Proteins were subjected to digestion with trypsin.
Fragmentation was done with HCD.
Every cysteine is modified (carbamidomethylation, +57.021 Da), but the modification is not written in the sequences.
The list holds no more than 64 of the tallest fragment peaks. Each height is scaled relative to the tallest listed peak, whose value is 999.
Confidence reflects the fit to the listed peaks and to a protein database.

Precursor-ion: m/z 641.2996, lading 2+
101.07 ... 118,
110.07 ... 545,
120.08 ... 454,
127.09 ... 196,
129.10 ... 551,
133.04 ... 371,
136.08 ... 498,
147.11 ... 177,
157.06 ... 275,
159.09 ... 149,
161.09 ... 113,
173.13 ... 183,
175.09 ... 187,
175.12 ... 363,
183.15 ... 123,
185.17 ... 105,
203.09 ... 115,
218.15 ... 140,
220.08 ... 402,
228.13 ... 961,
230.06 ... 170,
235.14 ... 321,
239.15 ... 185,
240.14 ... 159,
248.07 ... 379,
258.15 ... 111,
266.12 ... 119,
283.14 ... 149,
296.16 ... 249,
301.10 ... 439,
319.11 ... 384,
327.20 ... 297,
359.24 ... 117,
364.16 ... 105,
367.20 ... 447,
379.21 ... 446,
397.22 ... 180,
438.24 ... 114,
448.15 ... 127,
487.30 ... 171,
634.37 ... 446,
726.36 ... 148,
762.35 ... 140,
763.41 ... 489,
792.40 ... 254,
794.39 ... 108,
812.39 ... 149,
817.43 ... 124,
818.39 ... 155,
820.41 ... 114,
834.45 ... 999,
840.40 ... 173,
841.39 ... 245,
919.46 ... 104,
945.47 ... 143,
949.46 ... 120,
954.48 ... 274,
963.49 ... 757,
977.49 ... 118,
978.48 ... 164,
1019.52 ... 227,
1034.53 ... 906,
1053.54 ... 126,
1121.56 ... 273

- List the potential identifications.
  {"CSAEAEFQALR": 0.99}

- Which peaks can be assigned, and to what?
  101.07 immonium Q; 120.08 immonium F; 133.04 a1+; 175.12 y1+; 220.08 a2+; 230.06 b2-H2O+; 248.07 b2+; 301.10 b3-H2O+; 319.11 b3+; 359.24 y3+; 448.15 b4+; 487.30 y4+; 634.37 y5+; 763.41 y6+; 834.45 y7+; 945.47 y8-H2O+; 963.49 y8+; 1034.53 y9+; 1121.56 y10+

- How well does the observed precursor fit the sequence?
  Error +2.1 ppm vs. calculated m/z 641.2982.

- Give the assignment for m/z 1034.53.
  That's y9+ at m/z 1034.53, in other words the last 9 residues (AEAEFQALR), charge 1+.

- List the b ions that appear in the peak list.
  b2, b3 and b4.

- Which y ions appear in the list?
  y1, y3, y4, y5, y6, y7, y8, y9 and y10.